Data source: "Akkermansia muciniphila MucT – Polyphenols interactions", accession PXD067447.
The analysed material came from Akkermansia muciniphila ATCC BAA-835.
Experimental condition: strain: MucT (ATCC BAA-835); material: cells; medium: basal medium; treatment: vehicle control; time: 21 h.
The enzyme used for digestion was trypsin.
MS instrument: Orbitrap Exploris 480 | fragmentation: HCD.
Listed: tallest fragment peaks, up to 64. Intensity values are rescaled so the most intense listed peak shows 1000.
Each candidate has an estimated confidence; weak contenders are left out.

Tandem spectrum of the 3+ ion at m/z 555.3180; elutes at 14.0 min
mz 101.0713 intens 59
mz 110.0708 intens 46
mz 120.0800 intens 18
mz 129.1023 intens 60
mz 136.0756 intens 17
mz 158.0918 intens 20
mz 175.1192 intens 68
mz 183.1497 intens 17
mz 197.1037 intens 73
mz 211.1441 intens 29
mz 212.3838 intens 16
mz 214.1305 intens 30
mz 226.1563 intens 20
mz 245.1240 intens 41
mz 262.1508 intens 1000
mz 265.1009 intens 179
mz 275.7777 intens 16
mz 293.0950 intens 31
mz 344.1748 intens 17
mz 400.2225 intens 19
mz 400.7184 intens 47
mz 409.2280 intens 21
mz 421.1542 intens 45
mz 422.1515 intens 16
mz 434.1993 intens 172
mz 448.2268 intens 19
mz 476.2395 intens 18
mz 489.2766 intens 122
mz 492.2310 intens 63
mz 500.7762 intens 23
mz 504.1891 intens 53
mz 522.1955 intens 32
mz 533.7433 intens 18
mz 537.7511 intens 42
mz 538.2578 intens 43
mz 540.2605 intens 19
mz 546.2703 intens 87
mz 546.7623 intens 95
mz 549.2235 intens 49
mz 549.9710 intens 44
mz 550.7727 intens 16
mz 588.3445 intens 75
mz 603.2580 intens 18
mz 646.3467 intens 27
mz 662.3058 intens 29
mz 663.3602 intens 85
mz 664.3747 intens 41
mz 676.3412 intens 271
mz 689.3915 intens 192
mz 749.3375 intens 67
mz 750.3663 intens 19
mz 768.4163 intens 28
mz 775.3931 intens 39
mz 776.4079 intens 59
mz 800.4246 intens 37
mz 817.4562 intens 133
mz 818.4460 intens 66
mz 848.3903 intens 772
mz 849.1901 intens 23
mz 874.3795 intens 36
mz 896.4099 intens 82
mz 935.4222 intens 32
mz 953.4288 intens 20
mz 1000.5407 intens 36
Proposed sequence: KPLPVEPKEAVETAR
Match probability: 0.90
Formula: C74H126N20O23; Monoisotopic mass: 1662.9305 Da; Intensity explained: 7%; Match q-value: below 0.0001; Species: Akkermansia muciniphila; Observed mass: 1662.932 Da; Order not shown by the fragments: P4-E6, P7-K8, A10-V11, E12-A14
Interpreted peaks:
mz 101.0713 intens 59 ?
mz 110.0708 intens 46 ?
mz 120.0800 intens 18 ?
mz 129.1023 intens 60 ?
mz 136.0756 intens 17 ?
mz 158.0918 intens 20 y1-NH3
mz 175.1192 intens 68 y1
mz 183.1497 intens 17 ?
mz 197.1037 intens 73 ?
mz 211.1441 intens 29 ?
mz 212.3838 intens 16 ?
mz 214.1305 intens 30 ?
mz 226.1563 intens 20 b2
mz 245.1240 intens 41 ?
mz 262.1508 intens 1000 ?
mz 265.1009 intens 179 ?
mz 275.7777 intens 16 ?
mz 293.0950 intens 31 ?
mz 344.1748 intens 17 ?
mz 400.2225 intens 19 ?
mz 400.7184 intens 47 ?
mz 409.2280 intens 21 ?
mz 421.1542 intens 45 ?
mz 422.1515 intens 16 ?
mz 434.1993 intens 172 ?
mz 448.2268 intens 19 ?
mz 476.2395 intens 18 y4
mz 489.2766 intens 122 ?
mz 492.2310 intens 63 ?
mz 500.7762 intens 23 y9²⁺
mz 504.1891 intens 53 ?
mz 522.1955 intens 32 ?
mz 533.7433 intens 18 ?
mz 537.7511 intens 42 ?
mz 538.2578 intens 43 ?
mz 540.2605 intens 19 ?
mz 546.2703 intens 87 ?
mz 546.7623 intens 95 ?
mz 549.2235 intens 49 ?
mz 549.9710 intens 44 ?
mz 550.7727 intens 16 ?
mz 588.3445 intens 75 ?
mz 603.2580 intens 18 ?
mz 646.3467 intens 27 y6
mz 662.3058 intens 29 ?
mz 663.3602 intens 85 y12²⁺
mz 664.3747 intens 41 ?
mz 676.3412 intens 271 ?
mz 689.3915 intens 192 ?
mz 749.3375 intens 67 ?
mz 750.3663 intens 19 ?
mz 768.4163 intens 28 y14²⁺
mz 775.3931 intens 39 y7
mz 776.4079 intens 59 ?
mz 800.4246 intens 37 ?
mz 817.4562 intens 133 ?
mz 818.4460 intens 66 ?
mz 848.3903 intens 772 ?
mz 849.1901 intens 23 ?
mz 874.3795 intens 36 ?
mz 896.4099 intens 82 ?
mz 935.4222 intens 32 ?
mz 953.4288 intens 20 ?
mz 1000.5407 intens 36 y9
Likely co-fragmented peptide: GRFSIDGDSR (2+), giving 214.1305 -> b2 | 262.1508 -> y2 | 434.1993 -> y4 | 448.2268 -> b4 | 549.2235 -> y5 | 662.3058 -> y6 | 676.3412 -> b6 | 749.3375 -> y7 | 848.3903 -> b8 | 896.4099 -> y8 | 935.4222 -> b9